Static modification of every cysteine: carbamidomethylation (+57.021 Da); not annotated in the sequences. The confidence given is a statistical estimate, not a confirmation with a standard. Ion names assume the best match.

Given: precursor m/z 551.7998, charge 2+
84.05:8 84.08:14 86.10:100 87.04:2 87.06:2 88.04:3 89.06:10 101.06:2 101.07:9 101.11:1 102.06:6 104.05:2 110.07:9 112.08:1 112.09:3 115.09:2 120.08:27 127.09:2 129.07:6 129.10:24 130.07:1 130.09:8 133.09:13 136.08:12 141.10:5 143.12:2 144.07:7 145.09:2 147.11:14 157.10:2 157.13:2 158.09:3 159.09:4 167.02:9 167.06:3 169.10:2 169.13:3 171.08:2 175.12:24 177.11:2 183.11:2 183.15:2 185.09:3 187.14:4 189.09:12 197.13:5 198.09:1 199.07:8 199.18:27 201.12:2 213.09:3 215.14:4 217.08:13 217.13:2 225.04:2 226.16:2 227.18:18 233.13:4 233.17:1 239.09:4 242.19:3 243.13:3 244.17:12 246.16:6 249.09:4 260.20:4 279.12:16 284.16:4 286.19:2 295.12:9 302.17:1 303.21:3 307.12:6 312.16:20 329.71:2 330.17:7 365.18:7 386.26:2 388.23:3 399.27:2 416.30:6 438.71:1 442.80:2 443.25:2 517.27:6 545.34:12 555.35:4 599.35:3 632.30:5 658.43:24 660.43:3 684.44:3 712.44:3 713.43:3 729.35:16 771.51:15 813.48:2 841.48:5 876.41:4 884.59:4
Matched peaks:
- 84.05: imm. E-H2O
- 86.10: imm. L/I
- 88.04: imm. D
- 102.06: imm. E
- 112.09: imm. R-NH3
- 120.08: imm. F
- 158.09: y1-NH3+
- 175.12: y1+
- 199.18: a2+
- 227.18: b2+
- 246.16: y2+
- 365.18: y7++
- 388.23: y4+
- 438.71: y8++
- 517.27: y5+
- 632.30: y6+
- 729.35: y7+
- 876.41: y8+
Plausible peptides:
1. LLFPDEAAAR (very high, 99%)
Mods: none; Chemical formula: C50H79N13O15; Precursor error: +2.9 ppm; Explained intensity: 38%; Bonds covered: 7 of 9; Protein match: protein-glutamate O-methyltransferase (NITMOv2_3903, A0A0K2GH53); Residues: 928-937; Taxon: Nitrospira moscoviensis; Measured neutral mass: 1101.585 Da

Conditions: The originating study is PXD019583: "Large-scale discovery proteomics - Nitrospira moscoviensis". The sample under study is from Nitrospira moscoviensis. Sample conditions: strain: M-1; genome: NZ_CP011801.1; material: cells; medium: NOB mineral salts medium with nitrite; setting: membrane bioreactor, steady state; extract: membrane protein fraction (DDM solubilised). Digestion of the proteins employed trypsin. Note that the instrument was Q Exactive.